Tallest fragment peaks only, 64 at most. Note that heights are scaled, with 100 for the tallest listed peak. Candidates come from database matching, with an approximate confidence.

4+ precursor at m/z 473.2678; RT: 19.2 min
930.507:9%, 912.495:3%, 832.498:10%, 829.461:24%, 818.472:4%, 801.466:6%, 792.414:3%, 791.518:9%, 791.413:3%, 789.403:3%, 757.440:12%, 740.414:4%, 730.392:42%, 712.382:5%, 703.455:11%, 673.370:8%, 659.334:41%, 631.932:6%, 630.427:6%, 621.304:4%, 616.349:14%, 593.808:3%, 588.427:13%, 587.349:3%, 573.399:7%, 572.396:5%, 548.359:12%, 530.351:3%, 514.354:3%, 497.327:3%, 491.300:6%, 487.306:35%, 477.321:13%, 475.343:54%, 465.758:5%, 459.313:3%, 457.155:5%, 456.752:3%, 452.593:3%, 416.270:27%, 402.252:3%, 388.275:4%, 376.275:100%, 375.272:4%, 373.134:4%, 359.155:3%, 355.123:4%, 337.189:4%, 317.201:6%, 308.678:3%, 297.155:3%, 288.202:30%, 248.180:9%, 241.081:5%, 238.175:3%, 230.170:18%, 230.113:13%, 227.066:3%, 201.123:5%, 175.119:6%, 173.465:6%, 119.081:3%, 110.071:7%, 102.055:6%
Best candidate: [+229.1629]-SVAEGGVTQEDLVK[+229.1629]
Probability correct: 0.99
Modified residues: a TMT 6/10/11-plex tag on the N-terminus and a TMT 6/10/11-plex tag on K14
Calculated mass: 1889.0512 Da
Explained intensity: 63%
Bond coverage: 13 of 13
Protein match: Cytochrome b-c1 complex subunit 2, mitochondrial (CTHT_0007240, G0RYM7)
Species: Chaetomium thermophilum
Labelled peaks:
930.507:9% [b8], 912.495:3% [b8-H2O], 832.498:10% [y5], 829.461:24% [b7], 818.472:4% [?], 801.466:6% [a7], 792.414:3% [?], 791.518:9% [?], 791.413:3% [?], 789.403:3% [?], 757.440:12% [?], 740.414:4% [?], 730.392:42% [b6], 712.382:5% [b6-H2O], 703.455:11% [y4], 673.370:8% [b5], 659.334:41% [?], 631.932:6% [?], 630.427:6% [?], 621.304:4% [?], 616.349:14% [b4], 593.808:3% [?], 588.427:13% [y3], 587.349:3% [?], 573.399:7% [?], 572.396:5% [?], 548.359:12% [?], 530.351:3% [?], 514.354:3% [?], 497.327:3% [?], 491.300:6% [?], 487.306:35% [b3], 477.321:13% [?], 475.343:54% [y2], 465.758:5% [?], 459.313:3% [a3], 457.155:5% [?], 456.752:3% [?], 452.593:3% [?], 416.270:27% [b2], 402.252:3% [?], 388.275:4% [a2], 376.275:100% [y1], 375.272:4% [?], 373.134:4% [int QED], 359.155:3% [int TQE], 355.123:4% [int QED-H2O], 337.189:4% [?], 317.201:6% [b1], 308.678:3% [?], 297.155:3% [?], 288.202:30% [?], 248.180:9% [?], 241.081:5% [?], 238.175:3% [y2(2+)], 230.170:18% [whole tag], 230.113:13% [int TQ], 227.066:3% [?], 201.123:5% [int VT], 175.119:6% [?], 173.465:6% [?], 119.081:3% [?], 110.071:7% [?], 102.055:6% [imm(E)]

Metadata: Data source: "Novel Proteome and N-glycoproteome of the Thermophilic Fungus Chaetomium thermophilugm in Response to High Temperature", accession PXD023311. Source organism: Thermochaetoides thermophila. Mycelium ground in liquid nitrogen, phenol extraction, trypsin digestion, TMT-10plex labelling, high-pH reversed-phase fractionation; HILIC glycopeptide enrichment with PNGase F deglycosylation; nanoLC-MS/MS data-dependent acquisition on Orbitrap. Sample details: strain: CGMCC 3.17990; material: mycelium; medium: CCM medium; time: 3 days growth; temperature: 30, 50 and 55 °C mixed in one TMT set; fraction: 7. The proteins had been digested by trypsin. Measured on Q Exactive Plus (HCD).